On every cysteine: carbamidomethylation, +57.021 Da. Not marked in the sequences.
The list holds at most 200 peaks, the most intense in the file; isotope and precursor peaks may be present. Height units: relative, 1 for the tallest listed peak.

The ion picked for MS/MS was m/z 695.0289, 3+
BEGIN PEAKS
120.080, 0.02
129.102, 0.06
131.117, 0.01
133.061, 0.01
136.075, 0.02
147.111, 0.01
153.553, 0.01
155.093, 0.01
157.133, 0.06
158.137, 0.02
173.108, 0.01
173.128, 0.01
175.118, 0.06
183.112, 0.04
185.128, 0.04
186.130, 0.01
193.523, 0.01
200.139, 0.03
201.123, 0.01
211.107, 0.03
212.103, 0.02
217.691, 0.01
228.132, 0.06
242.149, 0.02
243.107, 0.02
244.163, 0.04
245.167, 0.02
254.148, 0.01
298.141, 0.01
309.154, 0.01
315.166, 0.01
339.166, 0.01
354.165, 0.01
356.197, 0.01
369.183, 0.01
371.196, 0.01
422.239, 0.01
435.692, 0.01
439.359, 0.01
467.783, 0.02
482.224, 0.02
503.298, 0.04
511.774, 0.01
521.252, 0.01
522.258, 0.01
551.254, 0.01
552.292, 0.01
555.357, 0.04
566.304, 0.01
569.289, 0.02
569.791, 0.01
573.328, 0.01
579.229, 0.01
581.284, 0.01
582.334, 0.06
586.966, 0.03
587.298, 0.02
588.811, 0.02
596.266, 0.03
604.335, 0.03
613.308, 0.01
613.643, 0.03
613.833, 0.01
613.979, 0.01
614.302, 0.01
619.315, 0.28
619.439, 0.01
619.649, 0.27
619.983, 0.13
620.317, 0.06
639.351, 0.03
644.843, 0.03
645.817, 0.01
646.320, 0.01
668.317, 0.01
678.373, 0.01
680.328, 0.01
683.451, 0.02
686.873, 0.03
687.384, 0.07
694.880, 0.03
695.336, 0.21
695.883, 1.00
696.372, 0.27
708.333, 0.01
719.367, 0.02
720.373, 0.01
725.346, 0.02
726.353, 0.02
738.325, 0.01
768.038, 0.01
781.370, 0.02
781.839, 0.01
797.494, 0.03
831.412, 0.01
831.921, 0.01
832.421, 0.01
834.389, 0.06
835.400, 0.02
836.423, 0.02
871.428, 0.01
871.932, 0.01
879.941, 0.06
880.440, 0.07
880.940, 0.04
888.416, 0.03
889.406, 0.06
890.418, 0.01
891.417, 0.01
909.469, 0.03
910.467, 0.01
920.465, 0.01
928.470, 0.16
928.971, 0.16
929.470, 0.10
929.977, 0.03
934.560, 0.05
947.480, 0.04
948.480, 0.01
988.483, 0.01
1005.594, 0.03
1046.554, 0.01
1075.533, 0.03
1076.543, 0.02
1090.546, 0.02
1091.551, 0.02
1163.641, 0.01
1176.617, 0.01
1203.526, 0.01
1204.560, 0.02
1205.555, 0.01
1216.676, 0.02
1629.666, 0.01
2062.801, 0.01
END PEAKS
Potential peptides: {"LNPPNLEETKIDDTTINR": 0.99}
PTMs: none
Chemical formula: C88H147N25O33
Monoisotopic mass: 2082.0593 Da
Explained intensity: 36%
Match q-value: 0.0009
Protein: Condensin-2 complex subunit hcp-6 (hcp-6, Q95Y84)
Residues: 1482-1499
Protein's organism: Caenorhabditis elegans
Residues whose order the peaks leave open: L1-N2, N5-E8, T9-K10, T15-N17
Ions assigned: 175.118 (y1+), 200.139 (a2+), 211.107 (b2-NH3+), 228.132 (b2+), 309.154 (NPP internal), 422.239 (b4+), 503.298 (y4+), 586.966 (y15+++), 587.298 (y15+++ 13C), 588.811 (y10++), 604.335 (y5+), 619.315 (y16+++), 619.649 (y16+++ 13C), 619.983 (y16+++ 13C2), 620.317 (y16+++ 13C3), 719.367 (y6+), 720.373 (y6+ 13C), 831.412 (y14++), 834.389 (y7+), 871.428 (y15-NH3++), 871.932 (y15-NH3++ 13C), 879.941 (y15++), 880.440 (y15++ 13C), 880.940 (y15++ 13C2), 928.470 (y16++), 928.971 (y16++ 13C), 929.470 (y16++ 13C2), 929.977 (y16++ 13C3), 947.480 (y8+), 948.480 (y8+ 13C), 1176.617 (y10+)

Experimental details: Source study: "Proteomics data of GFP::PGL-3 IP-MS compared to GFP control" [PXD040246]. The analysed material came from Caenorhabditis elegans. Peptides were produced with trypsin as the protease. Instrument = Orbitrap Exploris 480; fragmentation = HCD.